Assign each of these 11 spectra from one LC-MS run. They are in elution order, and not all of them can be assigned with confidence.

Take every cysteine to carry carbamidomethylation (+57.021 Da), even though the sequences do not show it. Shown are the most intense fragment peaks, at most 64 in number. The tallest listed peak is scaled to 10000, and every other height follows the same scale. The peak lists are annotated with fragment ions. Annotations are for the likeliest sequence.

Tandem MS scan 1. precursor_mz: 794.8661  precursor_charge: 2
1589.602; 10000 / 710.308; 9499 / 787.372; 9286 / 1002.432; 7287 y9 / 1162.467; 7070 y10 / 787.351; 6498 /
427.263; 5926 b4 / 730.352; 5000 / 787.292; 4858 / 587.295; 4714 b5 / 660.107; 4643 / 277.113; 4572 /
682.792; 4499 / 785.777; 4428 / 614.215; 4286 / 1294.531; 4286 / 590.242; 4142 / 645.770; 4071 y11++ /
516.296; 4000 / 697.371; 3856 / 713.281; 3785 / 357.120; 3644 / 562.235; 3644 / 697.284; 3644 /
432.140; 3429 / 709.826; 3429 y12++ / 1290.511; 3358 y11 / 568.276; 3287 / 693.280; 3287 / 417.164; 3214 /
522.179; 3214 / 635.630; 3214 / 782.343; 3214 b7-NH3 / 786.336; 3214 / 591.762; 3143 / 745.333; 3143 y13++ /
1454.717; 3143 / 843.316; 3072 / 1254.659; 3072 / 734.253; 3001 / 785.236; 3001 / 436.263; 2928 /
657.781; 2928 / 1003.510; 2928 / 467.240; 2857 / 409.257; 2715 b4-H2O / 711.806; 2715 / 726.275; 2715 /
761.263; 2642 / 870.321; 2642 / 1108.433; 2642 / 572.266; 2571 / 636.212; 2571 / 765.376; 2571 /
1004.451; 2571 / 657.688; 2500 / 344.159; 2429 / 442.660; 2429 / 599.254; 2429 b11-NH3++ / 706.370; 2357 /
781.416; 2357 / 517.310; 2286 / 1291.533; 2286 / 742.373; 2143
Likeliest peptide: VAKQCPDCPSAMPK [90%]
Mods: only the fixed ones; Formula: C65H109N19O21S3; Error: -2.0 ppm; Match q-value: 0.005; Order not fixed by the main ion series: P6-K14

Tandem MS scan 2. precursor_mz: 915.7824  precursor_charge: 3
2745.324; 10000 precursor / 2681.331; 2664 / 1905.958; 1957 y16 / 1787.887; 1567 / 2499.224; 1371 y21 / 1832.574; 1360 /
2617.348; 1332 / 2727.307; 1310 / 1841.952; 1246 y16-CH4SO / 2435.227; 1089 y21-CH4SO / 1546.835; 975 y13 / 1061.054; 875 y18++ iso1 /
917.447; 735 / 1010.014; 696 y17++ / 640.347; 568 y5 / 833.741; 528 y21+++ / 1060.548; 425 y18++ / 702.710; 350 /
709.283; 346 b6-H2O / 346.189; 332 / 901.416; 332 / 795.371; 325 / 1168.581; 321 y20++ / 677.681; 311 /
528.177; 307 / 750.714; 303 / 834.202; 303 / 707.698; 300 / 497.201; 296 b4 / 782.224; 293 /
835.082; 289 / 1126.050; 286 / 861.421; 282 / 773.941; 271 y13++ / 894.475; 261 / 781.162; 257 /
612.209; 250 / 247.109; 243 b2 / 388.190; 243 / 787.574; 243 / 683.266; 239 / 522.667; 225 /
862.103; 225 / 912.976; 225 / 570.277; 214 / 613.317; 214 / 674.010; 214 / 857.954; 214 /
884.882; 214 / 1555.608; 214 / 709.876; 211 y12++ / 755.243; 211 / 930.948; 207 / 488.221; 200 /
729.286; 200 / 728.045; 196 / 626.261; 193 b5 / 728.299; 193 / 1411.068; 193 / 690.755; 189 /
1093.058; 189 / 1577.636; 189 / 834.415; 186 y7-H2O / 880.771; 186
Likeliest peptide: VM(ox)YSETIPM(ox)DKPIEARPDSHIQR [90%]
Mods: oxidation on M2 and oxidation on M9; Formula: C117H189N33O39S2; Error: -0.3 ppm; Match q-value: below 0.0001; Source protein: Inter-alpha-trypsin inhibitor heavy chain H3 isoform X1 (LOC106583443, A0A1S3P657); Order not fixed by the main ion series: V1-M2, P8-D10, P12-D18, S19-R23

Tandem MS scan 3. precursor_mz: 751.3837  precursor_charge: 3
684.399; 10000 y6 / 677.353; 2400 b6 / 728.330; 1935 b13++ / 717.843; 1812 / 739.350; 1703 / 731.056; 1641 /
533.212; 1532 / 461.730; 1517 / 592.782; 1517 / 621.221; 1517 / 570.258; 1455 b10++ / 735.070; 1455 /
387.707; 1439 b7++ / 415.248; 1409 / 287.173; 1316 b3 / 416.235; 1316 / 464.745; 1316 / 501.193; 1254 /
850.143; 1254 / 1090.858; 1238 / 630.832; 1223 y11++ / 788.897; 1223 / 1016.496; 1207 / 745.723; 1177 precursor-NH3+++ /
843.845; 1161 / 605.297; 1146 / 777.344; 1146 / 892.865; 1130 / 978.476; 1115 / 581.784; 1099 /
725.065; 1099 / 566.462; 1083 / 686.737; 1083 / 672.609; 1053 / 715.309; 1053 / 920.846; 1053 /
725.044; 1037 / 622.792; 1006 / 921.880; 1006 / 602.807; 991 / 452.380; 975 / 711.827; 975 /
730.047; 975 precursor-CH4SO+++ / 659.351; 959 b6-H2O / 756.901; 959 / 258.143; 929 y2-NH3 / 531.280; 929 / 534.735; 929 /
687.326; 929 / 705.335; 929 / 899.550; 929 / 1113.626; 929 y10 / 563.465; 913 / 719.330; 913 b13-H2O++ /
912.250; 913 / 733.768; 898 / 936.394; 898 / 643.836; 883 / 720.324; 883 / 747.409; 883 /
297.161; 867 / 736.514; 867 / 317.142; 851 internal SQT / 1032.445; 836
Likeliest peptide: KGTYLNPM(ox)AM(ox)SQTLPALQQK [90%]
Mods: oxidation on M8 and oxidation on M10; Formula: C97H162N26O31S2; Error: -2.1 ppm; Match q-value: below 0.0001; Order not fixed by the main ion series: K1-T3, Y4-N6, M8-A9, S11-T13, P15-K20

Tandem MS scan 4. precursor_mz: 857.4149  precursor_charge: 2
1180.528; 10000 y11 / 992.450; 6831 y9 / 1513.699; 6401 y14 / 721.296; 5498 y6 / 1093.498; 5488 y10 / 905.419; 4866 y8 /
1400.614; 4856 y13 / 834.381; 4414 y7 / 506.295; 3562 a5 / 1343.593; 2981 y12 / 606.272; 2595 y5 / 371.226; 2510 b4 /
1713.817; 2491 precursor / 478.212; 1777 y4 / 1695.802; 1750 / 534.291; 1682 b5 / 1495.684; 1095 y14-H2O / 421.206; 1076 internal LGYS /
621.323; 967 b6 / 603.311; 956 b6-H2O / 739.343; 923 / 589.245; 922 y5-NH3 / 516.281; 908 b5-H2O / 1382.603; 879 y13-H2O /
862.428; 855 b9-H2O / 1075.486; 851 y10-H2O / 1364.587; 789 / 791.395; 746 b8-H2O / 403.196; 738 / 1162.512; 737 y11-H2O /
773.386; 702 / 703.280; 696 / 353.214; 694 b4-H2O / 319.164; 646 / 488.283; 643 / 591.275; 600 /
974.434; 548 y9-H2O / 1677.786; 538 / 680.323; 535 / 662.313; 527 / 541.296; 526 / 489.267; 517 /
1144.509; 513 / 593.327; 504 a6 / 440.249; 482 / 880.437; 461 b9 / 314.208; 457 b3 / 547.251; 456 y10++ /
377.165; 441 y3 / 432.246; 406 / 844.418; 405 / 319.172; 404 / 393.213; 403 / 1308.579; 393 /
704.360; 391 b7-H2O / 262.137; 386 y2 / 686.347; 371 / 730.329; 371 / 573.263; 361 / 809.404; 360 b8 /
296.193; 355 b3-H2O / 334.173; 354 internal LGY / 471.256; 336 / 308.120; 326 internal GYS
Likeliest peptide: SLLGYSTSALDQTDDK [99%]
Mods: none; Formula: C72H116N18O30; Error: +2.8 ppm; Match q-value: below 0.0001; Source protein: C3/C5 convertase (si:ch1073-280e3.1, A0A1S3NRD5); Order not fixed by the main ion series: S1-L2, D15-K16

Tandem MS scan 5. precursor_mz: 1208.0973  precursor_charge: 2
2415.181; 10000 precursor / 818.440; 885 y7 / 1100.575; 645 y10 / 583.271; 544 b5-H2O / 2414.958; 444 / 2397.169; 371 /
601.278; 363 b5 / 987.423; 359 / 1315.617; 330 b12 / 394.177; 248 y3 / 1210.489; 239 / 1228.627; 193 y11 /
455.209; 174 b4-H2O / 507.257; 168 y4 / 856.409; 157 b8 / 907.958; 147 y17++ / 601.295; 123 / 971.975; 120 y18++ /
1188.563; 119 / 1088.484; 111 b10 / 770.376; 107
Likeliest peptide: EELTQPASMTVQPGQPLTISCK [90%]
Mods: only the fixed ones; Formula: C102H171N27O36S2; Error: -0.9 ppm; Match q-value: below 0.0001; Order not fixed by the main ion series: E1-T4, P6-S8, M9-T10, P13-Q15, P16-T18, S20-K22

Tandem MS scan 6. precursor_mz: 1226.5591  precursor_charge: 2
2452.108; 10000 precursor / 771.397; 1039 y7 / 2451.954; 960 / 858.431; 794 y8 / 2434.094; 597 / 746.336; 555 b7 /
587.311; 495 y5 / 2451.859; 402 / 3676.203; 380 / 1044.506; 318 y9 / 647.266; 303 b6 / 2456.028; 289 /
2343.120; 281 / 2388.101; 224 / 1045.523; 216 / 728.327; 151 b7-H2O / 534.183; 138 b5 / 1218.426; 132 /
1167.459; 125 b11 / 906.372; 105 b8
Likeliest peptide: EGM(ox)AEIVCSSSLQWSPSPDSIR [90%]
Mods: oxidation on M3; Formula: C102H162N28O38S2; Error: -0.4 ppm; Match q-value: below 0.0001; Order not fixed by the main ion series: E1-E5, L12-Q13, P16-S17, P18-R22

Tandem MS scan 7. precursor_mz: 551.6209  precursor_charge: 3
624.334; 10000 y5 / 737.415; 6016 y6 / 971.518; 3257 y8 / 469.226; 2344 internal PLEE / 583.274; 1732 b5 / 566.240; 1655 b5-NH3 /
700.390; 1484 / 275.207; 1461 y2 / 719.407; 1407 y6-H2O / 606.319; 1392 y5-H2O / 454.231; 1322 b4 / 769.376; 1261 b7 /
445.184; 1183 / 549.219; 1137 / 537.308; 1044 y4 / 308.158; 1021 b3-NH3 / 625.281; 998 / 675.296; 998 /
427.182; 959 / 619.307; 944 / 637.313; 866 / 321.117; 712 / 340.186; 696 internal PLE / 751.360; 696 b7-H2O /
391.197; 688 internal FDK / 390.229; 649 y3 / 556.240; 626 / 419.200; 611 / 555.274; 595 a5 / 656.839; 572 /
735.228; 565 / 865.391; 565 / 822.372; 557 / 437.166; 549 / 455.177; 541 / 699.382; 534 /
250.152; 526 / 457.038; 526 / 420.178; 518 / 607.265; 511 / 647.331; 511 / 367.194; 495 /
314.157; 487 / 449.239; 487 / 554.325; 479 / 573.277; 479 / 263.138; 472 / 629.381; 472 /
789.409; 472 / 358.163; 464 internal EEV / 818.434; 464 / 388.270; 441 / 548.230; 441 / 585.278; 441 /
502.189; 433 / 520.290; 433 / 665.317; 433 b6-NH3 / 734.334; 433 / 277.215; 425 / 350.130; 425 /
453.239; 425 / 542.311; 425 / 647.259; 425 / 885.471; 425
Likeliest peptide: NPLEEVSFISFDKK [99%]
Mods: none; Formula: C76H117N17O24; Error: -2.9 ppm; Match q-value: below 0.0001; Source protein: C3/C5 convertase (LOC106563698, A0A1S3L2E5); Order not fixed by the main ion series: N1-E4

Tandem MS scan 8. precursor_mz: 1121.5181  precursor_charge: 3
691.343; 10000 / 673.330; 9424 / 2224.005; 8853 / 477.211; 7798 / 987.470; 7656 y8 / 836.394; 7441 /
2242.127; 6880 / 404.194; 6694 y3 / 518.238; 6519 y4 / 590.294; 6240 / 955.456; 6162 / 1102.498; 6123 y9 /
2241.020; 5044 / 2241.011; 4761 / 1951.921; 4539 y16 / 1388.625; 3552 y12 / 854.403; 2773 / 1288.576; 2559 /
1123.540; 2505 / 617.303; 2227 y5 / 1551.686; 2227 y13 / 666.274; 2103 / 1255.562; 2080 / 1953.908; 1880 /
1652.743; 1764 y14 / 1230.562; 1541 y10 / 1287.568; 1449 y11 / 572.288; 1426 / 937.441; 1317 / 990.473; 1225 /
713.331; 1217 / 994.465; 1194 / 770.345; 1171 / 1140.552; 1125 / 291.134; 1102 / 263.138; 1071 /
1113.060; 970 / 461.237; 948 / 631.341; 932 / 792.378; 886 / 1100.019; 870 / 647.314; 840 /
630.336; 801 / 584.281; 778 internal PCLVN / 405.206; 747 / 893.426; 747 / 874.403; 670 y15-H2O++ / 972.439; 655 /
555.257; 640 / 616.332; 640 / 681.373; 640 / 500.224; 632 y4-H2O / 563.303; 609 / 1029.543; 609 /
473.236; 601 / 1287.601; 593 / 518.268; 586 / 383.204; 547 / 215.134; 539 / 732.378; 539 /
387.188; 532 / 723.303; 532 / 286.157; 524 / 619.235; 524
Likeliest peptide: EVFEDDAQTKTFWLTYTGQDPCLVNPCK [90%]
Mods: only the fixed ones; Formula: C149H220N36O49S2; Error: +1.6 ppm; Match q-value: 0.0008; Source protein: Coagulation factor VIIi (f7i, A0ABM3D8P3); Order not fixed by the main ion series: E1-F12, W13-L14, P21-L23, P26-K28

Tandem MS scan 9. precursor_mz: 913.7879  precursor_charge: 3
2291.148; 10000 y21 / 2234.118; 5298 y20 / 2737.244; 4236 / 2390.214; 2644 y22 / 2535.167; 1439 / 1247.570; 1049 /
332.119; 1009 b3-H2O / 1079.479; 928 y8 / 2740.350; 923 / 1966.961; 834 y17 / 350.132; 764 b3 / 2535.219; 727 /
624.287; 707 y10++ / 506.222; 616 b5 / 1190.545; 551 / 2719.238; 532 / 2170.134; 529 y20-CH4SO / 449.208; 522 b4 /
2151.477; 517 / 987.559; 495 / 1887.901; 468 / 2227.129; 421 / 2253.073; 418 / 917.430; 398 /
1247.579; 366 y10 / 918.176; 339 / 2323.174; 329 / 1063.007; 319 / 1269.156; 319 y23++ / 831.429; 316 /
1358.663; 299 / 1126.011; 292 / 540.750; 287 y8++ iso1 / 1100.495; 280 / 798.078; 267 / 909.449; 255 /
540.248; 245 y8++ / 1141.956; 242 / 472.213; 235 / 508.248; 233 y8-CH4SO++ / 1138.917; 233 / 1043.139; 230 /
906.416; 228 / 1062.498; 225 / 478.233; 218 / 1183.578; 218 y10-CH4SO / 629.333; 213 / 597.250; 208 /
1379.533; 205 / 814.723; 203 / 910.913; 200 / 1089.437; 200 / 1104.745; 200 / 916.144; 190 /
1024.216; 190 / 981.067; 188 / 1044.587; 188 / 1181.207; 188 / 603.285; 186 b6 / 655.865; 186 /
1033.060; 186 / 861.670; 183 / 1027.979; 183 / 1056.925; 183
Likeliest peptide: DSFVGPVAVVDGHVLPAPPFEM(ox)WEK [90%]
Mods: oxidation on M22; Formula: C128H187N29O36S; Error: +0.2 ppm; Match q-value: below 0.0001; Order not fixed by the main ion series: D1-S2, V7-A8, V9-L15, P16-A17, P18-K25

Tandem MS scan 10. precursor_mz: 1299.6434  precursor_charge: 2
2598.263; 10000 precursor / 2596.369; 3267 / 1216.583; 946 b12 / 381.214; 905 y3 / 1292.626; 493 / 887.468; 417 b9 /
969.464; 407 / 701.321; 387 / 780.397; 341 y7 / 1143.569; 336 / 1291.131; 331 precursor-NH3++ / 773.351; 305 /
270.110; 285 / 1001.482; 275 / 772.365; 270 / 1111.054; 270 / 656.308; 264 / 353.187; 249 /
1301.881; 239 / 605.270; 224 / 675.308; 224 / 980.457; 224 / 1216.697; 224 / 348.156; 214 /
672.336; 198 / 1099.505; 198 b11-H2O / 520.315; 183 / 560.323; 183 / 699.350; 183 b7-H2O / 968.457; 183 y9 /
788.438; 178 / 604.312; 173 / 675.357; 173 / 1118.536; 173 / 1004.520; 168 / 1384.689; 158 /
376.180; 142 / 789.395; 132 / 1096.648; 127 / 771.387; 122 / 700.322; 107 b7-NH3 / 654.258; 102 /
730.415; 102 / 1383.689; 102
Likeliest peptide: AFLNAAEAVDDVPFGITSNDAVFSK [60%]; anything else [40%]

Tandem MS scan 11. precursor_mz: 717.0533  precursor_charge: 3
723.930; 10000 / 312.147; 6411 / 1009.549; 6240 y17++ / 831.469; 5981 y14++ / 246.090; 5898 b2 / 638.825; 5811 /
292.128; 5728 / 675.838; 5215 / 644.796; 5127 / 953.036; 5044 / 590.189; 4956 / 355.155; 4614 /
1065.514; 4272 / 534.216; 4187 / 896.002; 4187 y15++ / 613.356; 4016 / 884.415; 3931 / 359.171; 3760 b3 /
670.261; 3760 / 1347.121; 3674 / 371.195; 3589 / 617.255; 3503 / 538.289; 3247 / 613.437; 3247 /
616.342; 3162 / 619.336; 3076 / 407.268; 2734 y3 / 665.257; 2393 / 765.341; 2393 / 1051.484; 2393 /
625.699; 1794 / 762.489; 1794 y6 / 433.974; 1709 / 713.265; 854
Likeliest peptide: MNLESEIEALKEELIFLK [90%]
Mods: none; Formula: C97H161N21O31S; Error: -0.3 ppm; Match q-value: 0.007; Order not fixed by the main ion series: S5-E12, E13-I15, F16-K18

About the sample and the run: The digestion used trypsin. The mass spectrometer used for acquisition was timsTOF Pro.